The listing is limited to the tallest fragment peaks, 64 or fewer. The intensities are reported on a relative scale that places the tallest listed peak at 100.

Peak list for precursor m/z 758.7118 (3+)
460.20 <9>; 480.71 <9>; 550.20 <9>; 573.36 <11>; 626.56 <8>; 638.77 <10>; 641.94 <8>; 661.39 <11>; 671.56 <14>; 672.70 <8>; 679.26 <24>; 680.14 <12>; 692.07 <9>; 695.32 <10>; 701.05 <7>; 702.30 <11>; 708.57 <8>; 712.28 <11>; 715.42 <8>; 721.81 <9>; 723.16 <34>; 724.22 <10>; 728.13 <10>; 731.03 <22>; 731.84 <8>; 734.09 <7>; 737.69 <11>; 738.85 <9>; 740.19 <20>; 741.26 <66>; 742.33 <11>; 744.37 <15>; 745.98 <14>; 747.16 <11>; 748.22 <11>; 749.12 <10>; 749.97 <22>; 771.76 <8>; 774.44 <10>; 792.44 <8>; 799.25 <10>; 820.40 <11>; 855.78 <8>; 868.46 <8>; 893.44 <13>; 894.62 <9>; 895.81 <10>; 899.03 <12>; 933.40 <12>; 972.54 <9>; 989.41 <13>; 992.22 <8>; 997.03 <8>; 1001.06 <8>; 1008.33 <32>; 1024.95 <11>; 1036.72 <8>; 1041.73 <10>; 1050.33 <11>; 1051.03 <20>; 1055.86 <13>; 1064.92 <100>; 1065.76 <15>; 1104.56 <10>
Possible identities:
- ALDEESLYYSGLIC(cam)SLEAIK: 0.60
Matched peaks: y4 at 460.20, y5 at 573.36, b12++ at 671.56, b13++ at 728.13, y7 at 820.40, y8 at 933.40, b17++ at 972.54, b18++ at 1008.33, y18-H2O++ at 1036.72, b19++ at 1064.92

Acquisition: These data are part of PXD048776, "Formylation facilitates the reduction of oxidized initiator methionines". Organism: Escherichia coli. Recorded for this sample: method: C18 nanoLC, Orbitrap Fusion Lumos, positive mode, DDA CID. Enzyme used for proteolysis: trypsin. Fragmentation = CID. MS2 resolution: low (0.5 m/z tolerance).